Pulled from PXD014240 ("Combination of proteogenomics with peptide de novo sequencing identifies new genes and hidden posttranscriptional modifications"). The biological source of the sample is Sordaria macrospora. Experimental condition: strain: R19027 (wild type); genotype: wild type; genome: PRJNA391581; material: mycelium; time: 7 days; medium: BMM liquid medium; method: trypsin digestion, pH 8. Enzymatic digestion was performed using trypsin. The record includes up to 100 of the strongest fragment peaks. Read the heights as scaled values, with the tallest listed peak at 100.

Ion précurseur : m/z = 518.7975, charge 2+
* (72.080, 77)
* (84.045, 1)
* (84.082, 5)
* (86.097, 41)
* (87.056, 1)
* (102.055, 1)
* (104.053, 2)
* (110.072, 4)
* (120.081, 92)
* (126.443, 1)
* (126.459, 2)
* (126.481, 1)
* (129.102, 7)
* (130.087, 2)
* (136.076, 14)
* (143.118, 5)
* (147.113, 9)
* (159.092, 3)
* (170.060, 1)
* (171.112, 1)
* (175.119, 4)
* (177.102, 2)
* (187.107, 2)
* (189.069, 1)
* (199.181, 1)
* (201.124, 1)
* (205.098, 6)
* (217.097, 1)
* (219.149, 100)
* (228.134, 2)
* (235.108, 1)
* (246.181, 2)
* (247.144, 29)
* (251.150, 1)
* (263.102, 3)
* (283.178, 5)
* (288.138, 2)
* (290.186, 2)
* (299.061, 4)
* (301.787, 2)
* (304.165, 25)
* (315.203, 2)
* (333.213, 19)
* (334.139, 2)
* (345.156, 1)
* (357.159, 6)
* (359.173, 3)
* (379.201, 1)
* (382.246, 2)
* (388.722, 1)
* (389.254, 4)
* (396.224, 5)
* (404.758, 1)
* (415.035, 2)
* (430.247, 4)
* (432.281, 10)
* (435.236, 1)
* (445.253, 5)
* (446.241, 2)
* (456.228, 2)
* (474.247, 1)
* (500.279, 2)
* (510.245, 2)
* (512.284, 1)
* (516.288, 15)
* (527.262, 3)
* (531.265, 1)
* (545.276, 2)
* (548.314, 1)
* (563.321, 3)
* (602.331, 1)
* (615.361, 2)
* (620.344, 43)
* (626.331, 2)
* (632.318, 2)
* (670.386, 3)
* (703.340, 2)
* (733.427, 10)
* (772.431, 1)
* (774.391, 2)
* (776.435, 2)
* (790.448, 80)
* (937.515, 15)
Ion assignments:
y1 +K	147.113
y2 +V	246.181
y3 +S	333.213
y4 +V	432.281
y5 +M	563.321
y6 +G	620.344
y7 +I	733.427
y8 +G	790.448
y9 +F	937.515
b2 +VF	247.144
b3 +G	304.165
y1-H2O	129.102
y1-NH3	130.087
y3-H2O	315.203
y6-H2O	602.331
y8-H2O	772.431
a2	219.149
internal GI-CO	143.118
internal GI	171.112
internal FG-CO	177.102
internal VS	187.107
internal GM	189.069
internal FG	205.098
internal GIG	228.134
internal GMV	288.138
internal GIGM	359.173
imm. V	72.080
imm. K-NH3	84.082
imm. L/I	86.097
imm. M	104.053
imm. F	120.081
Proposed sequence: VFGIGMVSVK 99%
Modified residues: none
Formula: C48H81N11O12S
Theoretical neutral mass: 1035.5787 Da
Explained intensity: 81%
Source protein: Malate/L-lactate dehydrogenase (SMACR_03300, A0A8S9A4Q1)
Observed mass: 1035.580 Da
Order not fixed by the main ion series: none